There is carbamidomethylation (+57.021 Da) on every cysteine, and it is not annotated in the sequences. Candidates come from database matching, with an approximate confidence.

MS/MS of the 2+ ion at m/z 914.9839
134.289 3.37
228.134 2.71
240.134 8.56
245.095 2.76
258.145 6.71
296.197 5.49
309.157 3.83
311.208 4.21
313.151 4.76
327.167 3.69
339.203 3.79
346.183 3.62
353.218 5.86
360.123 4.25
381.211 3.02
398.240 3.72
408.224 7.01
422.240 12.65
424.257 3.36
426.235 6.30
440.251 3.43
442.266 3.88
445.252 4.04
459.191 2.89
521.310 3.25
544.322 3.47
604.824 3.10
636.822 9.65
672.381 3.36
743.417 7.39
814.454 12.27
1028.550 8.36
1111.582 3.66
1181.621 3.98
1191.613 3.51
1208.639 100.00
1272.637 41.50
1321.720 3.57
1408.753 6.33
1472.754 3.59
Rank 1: LGSVSIPM[Oxidation]DVAAQVVNGR
Reliability: confident, 99%
Alternatives: none close
PTMs: oxidation on M8
Elemental formula: C77H133N23O26S
Monoisotopic mass: 1827.9513 Da
Bond coverage: 10 of 17
Protein: Copper amine oxidase-like protein (Moth_2343, Q2RG10)
Position in protein: 704-721
Organism: Moorella thermoacetica
Precursor neutral mass: 1827.953 Da
Explained peaks:
y12-CH4SO 1208.639
y12 1272.637
y8 814.454
y12++ 636.822
b3-H2O 240.134
y10 1028.550
y7 743.417
b3 258.145
y14-CH4SO 1408.753
b5-H2O 426.235
internal PM[Oxidation]D 360.123
y4 445.252
b4-H2O 339.203
internal AQVV 398.240
y11-CH4SO 1111.582
y3 346.183
y14 1472.754
y13-CH4SO 1321.720
y5 544.322
y6 672.381
y12-CH4SO++ 604.824
internal PM[Oxidation]DV 459.191

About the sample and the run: The specimen is from Moorella thermoacetica ATCC 39073. Digestion was done with trypsin. For these measurements the instrument was Orbitrap Fusion Lumos and fragmentation was done by HCD.